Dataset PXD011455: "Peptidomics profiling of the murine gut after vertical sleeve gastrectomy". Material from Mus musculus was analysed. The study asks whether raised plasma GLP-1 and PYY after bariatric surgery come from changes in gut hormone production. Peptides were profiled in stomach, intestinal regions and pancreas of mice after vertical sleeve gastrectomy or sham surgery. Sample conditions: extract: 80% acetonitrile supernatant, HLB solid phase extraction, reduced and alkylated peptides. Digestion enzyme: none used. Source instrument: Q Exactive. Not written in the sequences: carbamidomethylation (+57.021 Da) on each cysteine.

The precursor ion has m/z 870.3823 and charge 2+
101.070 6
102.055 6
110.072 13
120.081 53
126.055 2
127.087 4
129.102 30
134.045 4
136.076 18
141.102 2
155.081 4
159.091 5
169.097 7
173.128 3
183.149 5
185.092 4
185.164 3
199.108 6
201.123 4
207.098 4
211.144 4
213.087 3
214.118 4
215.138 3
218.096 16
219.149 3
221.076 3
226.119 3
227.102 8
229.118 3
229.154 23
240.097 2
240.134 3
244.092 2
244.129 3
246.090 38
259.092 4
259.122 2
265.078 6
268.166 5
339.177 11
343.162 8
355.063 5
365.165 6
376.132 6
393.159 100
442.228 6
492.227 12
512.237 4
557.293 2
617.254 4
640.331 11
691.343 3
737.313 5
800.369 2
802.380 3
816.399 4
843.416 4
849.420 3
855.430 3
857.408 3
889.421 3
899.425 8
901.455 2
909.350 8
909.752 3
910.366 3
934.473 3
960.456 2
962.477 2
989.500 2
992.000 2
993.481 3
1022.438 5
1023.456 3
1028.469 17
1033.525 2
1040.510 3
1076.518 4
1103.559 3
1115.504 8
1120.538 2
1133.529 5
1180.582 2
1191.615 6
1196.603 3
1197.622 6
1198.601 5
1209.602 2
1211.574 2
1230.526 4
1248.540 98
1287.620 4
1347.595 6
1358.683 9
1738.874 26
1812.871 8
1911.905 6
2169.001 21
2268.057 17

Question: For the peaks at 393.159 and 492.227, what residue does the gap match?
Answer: For a gap of 99.068, the match is valine (V), with residue mass 99.068.

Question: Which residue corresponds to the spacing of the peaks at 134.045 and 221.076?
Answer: Measured gap 87.031 versus residue mass 87.032: a match to serine (S).

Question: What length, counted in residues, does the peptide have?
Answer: Number of residues: 15.

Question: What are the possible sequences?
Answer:
#1 NMFVPEIGDKCVESD [confident, 99%]

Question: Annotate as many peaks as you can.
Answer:
  102.055 Imm-E
  120.081 Imm-F
  134.045 y(1)
  199.108 internal PE-CO
  201.123 internal VE-CO
  218.096 a(2)
  221.076 y(2)
  227.102 internal PE
  229.118 internal VE
  244.129 internal DK
  246.090 b(2)
  365.165 a(3)
  376.132 b(3)-NH3
  393.159 b(3)
  492.227 b(4)
  512.237 internal PEIGD
  640.331 internal PEIGDK
  737.313 y(6)
  1022.438 y(9)
  1230.526 y(11)-H2O
  1248.540 y(11)

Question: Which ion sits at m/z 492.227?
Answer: Identity of m/z 492.227: b(4) - the first 4 residues (NMFV), charge 1+.

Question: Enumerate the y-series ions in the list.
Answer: y1, y2, y6, y9 and y11.